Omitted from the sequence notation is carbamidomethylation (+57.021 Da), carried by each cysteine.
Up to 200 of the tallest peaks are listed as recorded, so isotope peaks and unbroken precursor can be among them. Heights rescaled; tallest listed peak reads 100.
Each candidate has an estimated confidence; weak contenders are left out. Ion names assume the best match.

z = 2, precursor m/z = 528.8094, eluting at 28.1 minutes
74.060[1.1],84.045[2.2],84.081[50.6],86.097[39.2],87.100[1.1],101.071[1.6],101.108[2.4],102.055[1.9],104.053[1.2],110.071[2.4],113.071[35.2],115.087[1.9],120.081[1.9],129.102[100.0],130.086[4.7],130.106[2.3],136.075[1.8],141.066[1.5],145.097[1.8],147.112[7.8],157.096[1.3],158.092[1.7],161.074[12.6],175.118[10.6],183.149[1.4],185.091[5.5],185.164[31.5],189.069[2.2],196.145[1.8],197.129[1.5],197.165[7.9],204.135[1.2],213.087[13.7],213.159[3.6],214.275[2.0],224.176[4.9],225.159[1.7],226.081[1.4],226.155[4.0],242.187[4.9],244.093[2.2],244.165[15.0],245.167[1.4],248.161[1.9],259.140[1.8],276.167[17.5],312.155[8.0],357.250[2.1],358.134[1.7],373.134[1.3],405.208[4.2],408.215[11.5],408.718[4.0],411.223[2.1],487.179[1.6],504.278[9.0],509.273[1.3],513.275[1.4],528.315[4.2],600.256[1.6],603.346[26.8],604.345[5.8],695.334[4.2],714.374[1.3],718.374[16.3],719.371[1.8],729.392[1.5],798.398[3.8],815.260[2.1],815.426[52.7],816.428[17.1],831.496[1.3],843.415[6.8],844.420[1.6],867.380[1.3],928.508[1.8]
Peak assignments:
815.426	y7
84.081	imm K-NH3
86.097	imm L/I
603.346	y5
276.167	y2
816.428	y7 isotope
718.374	y6
408.215	y7++
175.118	y1
504.278	y4
312.155	PDV internal
604.345	y5 isotope
242.187	b2
224.176	b2-H2O
405.208	y3
408.718	y7++ isotope
798.398	y7-NH3
101.108	a1
84.045	imm E-H2O
411.223	PDVV internal
102.055	imm E
719.371	y6 isotope
928.508	y8
259.140	y2-NH3
225.159	b2-NH3
158.092	y1-NH3
74.060	imm T
87.100	imm L/I isotope
Candidate: KLPDVVETR (prob. 90%)
Modified residues: none
Monoisotopic mass: 1055.5975 Da
Precursor mass error: +6.4 ppm
Share of listed intensity explained: 50%
Bonds covered: 8 of 8
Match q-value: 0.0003
Precursor neutral mass: 1055.604 Da
Order taken from the database: none

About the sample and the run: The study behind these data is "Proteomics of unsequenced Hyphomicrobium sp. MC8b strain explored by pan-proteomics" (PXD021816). The material is from Hyphomicrobium sp. MC8b. Proteolytic enzyme: trypsin. For these measurements the instrument was Q Exactive HF.